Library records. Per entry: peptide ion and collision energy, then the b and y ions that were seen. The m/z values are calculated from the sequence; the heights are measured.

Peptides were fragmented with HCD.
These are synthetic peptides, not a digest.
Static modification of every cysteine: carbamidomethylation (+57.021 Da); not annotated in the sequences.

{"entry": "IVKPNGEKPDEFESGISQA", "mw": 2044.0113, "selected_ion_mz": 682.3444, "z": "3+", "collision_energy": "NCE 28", "mz": [213.160, 218.114, 305.146, 341.255, 604.320, 677.854, 738.414, 742.375, 785.891, 814.402, 866.509, 870.944, 914.460], "intensity": [1290, 2349, 2219, 422, 797, 847, 594, 1721, 1100, 10000, 734, 5503, 2544], "ion": ["b2", "y2", "y3", "b3", "b11^2", "b12^2", "b7", "b13^2", "b14^2", "b15^2", "b8", "b16^2", "b17^2"]}

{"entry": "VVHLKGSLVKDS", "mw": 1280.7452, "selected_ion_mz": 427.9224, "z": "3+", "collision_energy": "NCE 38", "mz": [106.050, 199.144, 221.077, 224.624, 281.166, 317.705, 336.203, 349.172, 417.240, 448.240, 467.298, 473.782, 542.311, 561.324, 591.846, 634.404, 648.356, 705.378, 721.436, 833.473, 946.557], "intensity": [4036, 1965, 2617, 41, 309, 53, 6343, 10000, 613, 2854, 1052, 317, 758, 472, 111, 157, 161, 903, 240, 1183, 654], "ion": ["y1", "b2", "y2", "y4^2", "y5^2", "b6^2", "b3", "y3", "y8^2", "y4", "b9^2", "y9^2", "y10^2", "y5", "y11^2", "b6", "y6", "y7", "b7", "y8", "y9"]}

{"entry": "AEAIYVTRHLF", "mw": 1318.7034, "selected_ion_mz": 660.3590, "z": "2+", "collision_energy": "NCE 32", "mz": [166.086, 201.087, 272.124, 279.170, 385.208, 416.229, 468.259, 521.277, 548.271, 673.378, 748.388, 772.446, 904.489, 935.510, 1048.594, 1119.631], "intensity": [6157, 4688, 5522, 4595, 847, 685, 679, 509, 524, 2147, 744, 3535, 955, 10000, 2020, 2556], "ion": ["y1", "b2", "b3", "y2", "b4", "y3", "y7^2", "b9^2", "b5", "y5", "b7", "y6", "b8", "y7", "y8", "y9"]}

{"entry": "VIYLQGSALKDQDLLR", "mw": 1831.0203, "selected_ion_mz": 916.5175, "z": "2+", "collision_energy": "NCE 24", "mz": [175.119, 213.160, 376.223, 401.287, 489.307, 617.366, 644.373, 672.367, 728.910, 759.400, 810.441, 887.495, 1000.579, 1071.616, 1158.648, 1188.662, 1215.669, 1343.728, 1431.748, 1456.812, 1619.875], "intensity": [1331, 1299, 4106, 2235, 1189, 868, 2396, 1411, 3716, 2498, 10000, 2559, 1838, 2192, 1460, 2264, 8335, 3914, 1902, 1208, 1037], "ion": ["y1", "b2", "b3", "y3", "b4", "b5", "y5", "y12^2", "y13^2", "y6", "y14^2", "y7", "y8", "y9", "y10", "b11", "y11", "y12", "b13", "y13", "y14"]}

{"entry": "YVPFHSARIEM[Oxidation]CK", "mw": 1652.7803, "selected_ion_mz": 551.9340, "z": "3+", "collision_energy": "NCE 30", "mz": [147.113, 263.139, 307.143, 454.179, 462.225, 505.742, 574.271, 647.805, 696.332, 852.407, 923.444, 1010.476, 1147.535], "intensity": [378, 999, 178, 165, 104, 567, 3169, 1556, 10000, 75, 147, 372, 161], "ion": ["y1", "b2", "y2", "y3", "y7^2", "y8^2", "y9^2", "y10^2", "y11^2", "y6", "y7", "y8", "y9"]}

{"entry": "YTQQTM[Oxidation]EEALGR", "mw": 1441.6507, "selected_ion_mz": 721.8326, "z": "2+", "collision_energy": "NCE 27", "mz": [175.119, 232.140, 265.118, 345.224, 393.177, 411.195, 416.262, 461.719, 521.235, 525.748, 545.304, 589.777, 622.283, 640.301, 674.347, 769.319, 821.382, 898.361, 922.430, 1027.404, 1050.488, 1098.441, 1178.547, 1211.525, 1268.546, 1279.595], "intensity": [916, 6665, 2815, 3157, 1587, 255, 3828, 1229, 2034, 874, 2356, 5244, 1277, 3057, 4006, 317, 4836, 237, 10000, 338, 8188, 429, 3420, 570, 137, 597], "ion": ["y1", "y2", "b2", "y3", "b3", "y7^2", "y4", "y8^2", "b4", "y9^2", "y5", "y10^2", "b5", "y11^2", "y6", "b6", "y7", "b7", "y8", "b8", "y9", "b9", "y10", "b10", "b11", "y11"]}

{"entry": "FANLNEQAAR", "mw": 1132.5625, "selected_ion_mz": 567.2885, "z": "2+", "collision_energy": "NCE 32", "mz": [175.119, 219.113, 246.156, 317.193, 333.156, 344.672, 401.214, 445.252, 446.240, 458.236, 493.754, 560.283, 574.294, 688.337, 801.421, 915.464, 986.501], "intensity": [1201, 4143, 1021, 1418, 4297, 70, 427, 2554, 635, 196, 57, 125, 3196, 10000, 3972, 6523, 1997], "ion": ["y1", "b2", "y2", "y3", "b3", "y6^2", "y7^2", "y4", "b4", "y8^2", "y9^2", "b5", "y5", "y6", "y7", "y8", "y9"]}

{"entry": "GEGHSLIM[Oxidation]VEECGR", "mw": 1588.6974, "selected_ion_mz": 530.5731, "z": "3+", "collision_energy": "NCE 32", "mz": [175.119, 187.071, 196.589, 232.140, 381.152, 392.171, 421.197, 448.684, 468.184, 470.731, 521.214, 535.253, 581.268, 650.256, 694.352, 749.325, 841.387, 896.360, 940.456], "intensity": [703, 494, 91, 1440, 543, 3176, 1704, 375, 681, 180, 8501, 195, 3013, 10000, 5322, 8257, 3555, 1340, 542], "ion": ["y1", "b2", "y3^2", "y2", "b4", "y3", "b8^2", "y7^2", "b5", "b9^2", "y4", "b10^2", "b6", "y5", "b7", "y6", "b8", "y7", "b9"]}

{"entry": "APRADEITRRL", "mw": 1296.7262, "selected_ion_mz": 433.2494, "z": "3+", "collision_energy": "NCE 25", "mz": [169.097, 273.180, 320.656, 329.722, 394.243, 487.275, 505.773, 511.262, 583.823, 640.305], "intensity": [717, 461, 524, 4011, 10000, 468, 233, 5586, 210, 3765], "ion": ["b2", "y4^2", "b6^2", "y5^2", "y6^2", "y8^2", "b9^2", "b5", "b10^2", "b6"]}

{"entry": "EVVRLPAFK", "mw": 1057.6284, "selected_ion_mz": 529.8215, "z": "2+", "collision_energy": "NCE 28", "mz": [147.113, 229.118, 294.181, 299.190, 328.187, 347.716, 365.218, 366.232, 383.235, 415.766, 456.769, 462.271, 465.300, 484.288, 575.355, 597.372, 694.425, 731.456, 765.462, 830.525, 912.530], "intensity": [5908, 1092, 4065, 133, 133, 155, 457, 119, 152, 517, 194, 2037, 1542, 1249, 656, 1794, 243, 920, 10000, 2832, 9346], "ion": ["y1", "b2", "y2", "b5^2", "b3", "b6^2", "y3", "y6^2", "b7^2", "y7^2", "b8^2", "y4", "y8^2", "b4", "y5", "b5", "b6", "y6", "b7", "y7", "b8"]}

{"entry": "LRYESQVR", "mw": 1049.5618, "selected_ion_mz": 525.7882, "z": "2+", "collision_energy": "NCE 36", "mz": [175.119, 270.192, 274.187, 281.653, 325.169, 389.198, 402.246, 433.256, 469.246, 489.278, 562.298, 618.321, 649.330, 777.389, 781.384, 876.457], "intensity": [5762, 1500, 478, 84, 336, 270, 349, 205, 1277, 3740, 2279, 2710, 1445, 4861, 10000, 1569], "ion": ["y1", "b2", "y2", "b4^2", "b5^2", "b6^2", "y3", "b3", "y7^2", "y4", "b4", "y5", "b5", "b6", "y6", "b7"]}

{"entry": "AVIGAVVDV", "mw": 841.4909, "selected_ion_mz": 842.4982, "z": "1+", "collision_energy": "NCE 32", "mz": [118.086, 171.113, 233.113, 284.197, 332.182, 341.218, 412.255, 431.250, 511.324, 559.309, 610.392, 672.393, 725.419], "intensity": [87, 2233, 896, 755, 704, 5381, 10000, 169, 4875, 99, 425, 209, 327], "ion": ["y1", "b2", "y2", "b3", "y3", "b4", "b5", "y4", "b6", "y6", "b7", "y7", "b8"]}

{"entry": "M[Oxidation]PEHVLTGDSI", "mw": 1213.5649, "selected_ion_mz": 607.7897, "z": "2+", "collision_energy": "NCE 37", "mz": [110.071, 132.102, 219.134, 245.095, 305.636, 362.178, 374.138, 412.702, 492.230, 498.726, 511.197, 610.265, 723.349, 824.397, 881.419, 996.445, 1083.478], "intensity": [1824, 8940, 10000, 1373, 416, 797, 2263, 626, 723, 751, 6870, 8979, 4426, 906, 537, 2198, 890], "ion": ["immonium H", "y1", "y2", "b2", "b5^2", "b6^2", "b3", "b7^2", "y5", "b9^2", "b4", "b5", "b6", "b7", "b8", "b9", "b10"]}

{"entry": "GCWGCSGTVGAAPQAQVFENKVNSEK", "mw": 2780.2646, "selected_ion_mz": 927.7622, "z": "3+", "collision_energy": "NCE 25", "mz": [147.113, 218.059, 276.155, 363.187, 404.139, 409.722, 461.160, 474.243, 477.230, 547.777, 576.299, 597.312, 621.191, 661.341, 696.859, 704.394, 708.223, 760.889, 765.244, 809.415, 818.437, 844.934, 866.292, 880.452, 908.963, 958.497, 965.360, 1009.021, 1037.532, 1081.048, 1093.419, 1094.548, 1161.063, 1164.456, 1189.574, 1193.616, 1282.614, 1321.675, 1392.712, 1617.823], "intensity": [599, 7422, 321, 771, 3855, 269, 2905, 203, 2006, 894, 867, 414, 1512, 504, 786, 221, 781, 194, 408, 8633, 1061, 3918, 686, 1252, 10000, 3364, 679, 1786, 3335, 2844, 324, 2153, 1469, 589, 3596, 969, 801, 668, 734, 1611], "ion": ["y1", "b2", "y2", "y3", "b3", "y7^2", "b4", "y8^2", "y4", "y9^2", "y5", "y10^2", "b5", "y11^2", "y12^2", "y6", "b6", "y13^2", "b7", "y14^2", "y7", "y15^2", "b8", "y16^2", "y17^2", "y18^2", "b9", "y19^2", "y20^2", "y21^2", "b11", "y9", "y22^2", "b12", "y23^2", "y10", "y24^2", "y11", "y12", "y14"]}